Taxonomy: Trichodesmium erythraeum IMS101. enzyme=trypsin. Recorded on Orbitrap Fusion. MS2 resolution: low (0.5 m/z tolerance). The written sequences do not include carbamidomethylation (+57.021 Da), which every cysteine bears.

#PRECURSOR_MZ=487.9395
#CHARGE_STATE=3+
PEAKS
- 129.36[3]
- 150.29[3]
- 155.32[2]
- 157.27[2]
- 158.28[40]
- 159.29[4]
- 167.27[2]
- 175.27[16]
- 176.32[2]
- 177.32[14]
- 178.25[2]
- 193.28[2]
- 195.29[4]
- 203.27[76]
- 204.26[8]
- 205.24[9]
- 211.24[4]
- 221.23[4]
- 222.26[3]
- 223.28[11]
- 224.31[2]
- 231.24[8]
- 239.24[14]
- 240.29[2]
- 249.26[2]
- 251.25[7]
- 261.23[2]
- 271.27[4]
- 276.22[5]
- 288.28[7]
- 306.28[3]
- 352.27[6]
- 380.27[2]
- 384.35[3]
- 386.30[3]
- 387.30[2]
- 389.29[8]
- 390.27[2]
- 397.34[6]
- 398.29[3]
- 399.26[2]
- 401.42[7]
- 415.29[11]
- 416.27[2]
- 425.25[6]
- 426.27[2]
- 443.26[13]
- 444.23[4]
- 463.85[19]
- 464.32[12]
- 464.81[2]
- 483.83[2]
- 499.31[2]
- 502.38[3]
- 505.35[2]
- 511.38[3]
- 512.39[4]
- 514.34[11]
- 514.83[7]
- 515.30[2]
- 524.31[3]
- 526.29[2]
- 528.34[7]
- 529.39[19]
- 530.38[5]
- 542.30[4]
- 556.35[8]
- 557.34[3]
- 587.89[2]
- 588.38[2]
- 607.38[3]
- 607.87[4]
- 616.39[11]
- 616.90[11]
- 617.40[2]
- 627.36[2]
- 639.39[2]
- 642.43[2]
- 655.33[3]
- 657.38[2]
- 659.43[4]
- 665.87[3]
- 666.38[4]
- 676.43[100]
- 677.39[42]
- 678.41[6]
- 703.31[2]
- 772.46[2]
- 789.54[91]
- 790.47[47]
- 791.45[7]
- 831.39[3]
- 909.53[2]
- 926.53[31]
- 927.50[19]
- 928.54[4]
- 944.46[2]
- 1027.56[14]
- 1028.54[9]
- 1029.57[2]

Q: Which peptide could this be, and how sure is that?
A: {"MVGFTHIFQLLR": "99%"}

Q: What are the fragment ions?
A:
y1: 175.27
y3: 401.42
y4: 529.39
y5: 676.43
y6: 789.54
y7: 926.53
y7++: 463.85
y8: 1027.56
y8++: 514.34
y10++: 616.39
y11++: 665.87
b2: 231.24
y4-H2O: 511.38
y4-NH3: 512.39
y5-NH3: 659.43
b6-H2O: 655.33
a2: 203.27
y4 13C: 530.38
y5 13C: 677.39
y6 13C: 790.47
y7 13C: 927.50
y8 13C: 1028.54

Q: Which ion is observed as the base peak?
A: Peak at m/z 676.43, assigned y5: the last 5 residues (FQLLR), charge 1+.

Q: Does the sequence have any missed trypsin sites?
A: Count: 0.